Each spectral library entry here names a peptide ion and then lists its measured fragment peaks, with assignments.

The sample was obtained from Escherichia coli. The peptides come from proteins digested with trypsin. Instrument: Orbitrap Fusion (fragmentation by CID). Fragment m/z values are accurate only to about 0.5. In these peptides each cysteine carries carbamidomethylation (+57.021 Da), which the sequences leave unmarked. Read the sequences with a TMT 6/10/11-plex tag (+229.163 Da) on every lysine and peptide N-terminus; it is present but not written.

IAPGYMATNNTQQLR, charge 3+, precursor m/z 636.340
288.22	8	y(2)
414.29	7	b(2)
416.28	11	y(3)
431.89	10	b(6)^2
467.39	18	b(7)^2
479.27	4	?
487.55	8	y(8)^2
495.71	4	?
508.76	7	?
514.22	10	y(9)-H2O^2
514.79	5	?
517.90	16	b(8)^2
523.34	6	y(9)^2
540.99	3	?
542.33	4	?
543.32	4	?
544.23	9	y(4)
550.26	4	?
552.28	19	?
565.68	4	?
574.55	4	?
580.04	8	?
585.39	4	?
591.78	4	?
594.97	4	?
609.94	4	?
613.66	3	?
614.29	8	?
615.78	8	?
618.79	13	?
623.20	9	?
623.98	7	?
624.78	100	?
626.18	4	?
627.51	10	?
645.35	8	y(5)
673.61	7	?
682.27	17	b(11)^2
682.88	5	?
731.42	23	b(5)
732.64	7	?
737.79	7	?
741.33	4	?
742.39	4	y(6)-NH3
746.29	4	?
756.35	7	?
759.36	9	y(6)
801.71	8	?
805.38	20	?
810.59	23	b(13)^2
824.93	4	?
851.16	3	?
853.44	8	?
856.46	3	?
858.25	13	?
862.44	16	b(6)
867.09	59	b(14)^2
873.45	9	y(7)
881.47	4	?
918.49	6	?
933.48	8	b(7)
957.39	6	?
974.42	7	y(8)
1027.48	6	y(9)-H2O
Reliability: 0.99

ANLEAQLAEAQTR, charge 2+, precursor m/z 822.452
301.20	10	b(1)
387.24	7	?
415.32	25	b(2)
475.27	45	y(4)
485.15	8	?
500.24	11	a(3)
528.39	21	b(3)
604.23	10	y(5)
629.34	10	a(4)
657.32	66	b(4)
658.22	10	b(4) isotope
675.29	24	y(6)
692.87	8	?
728.40	22	b(5)
729.69	8	?
745.37	6	?
749.40	9	?
772.35	4	?
773.54	6	?
788.35	19	y(7)
789.47	4	y(7) isotope
791.31	4	?
792.03	8	?
799.43	4	?
800.37	14	?
801.38	7	?
804.60	6	?
805.33	6	?
813.76	85	precursor-H2O^2
814.66	11	?
856.43	46	b(6)
857.43	5	b(6) isotope
899.37	6	y(8)-NH3
914.50	7	?
915.11	5	?
916.37	23	y(8)
969.55	39	b(7)
970.44	6	?
987.48	72	y(9)
988.73	9	?
1013.69	5	?
1040.56	33	b(8)
1098.52	7	y(10)-H2O
1116.53	48	y(10)
1117.66	8	y(10) isotope
1141.71	4	?
1169.59	65	b(9)
1170.23	4	?
1170.70	5	?
1229.62	22	y(11)
1230.73	5	y(11) isotope
1240.61	18	b(10)
1326.65	8	y(12)-NH3
1343.64	41	y(12)
1344.62	7	y(12) isotope
1368.74	12	b(11)
1414.67	22	?
1415.61	5	?
1451.68	4	b(12)-H2O
1468.67	11	?
1469.74	7	b(12)
1485.76	100	?
1486.81	20	?
1487.79	7	?
Reliability: 0.99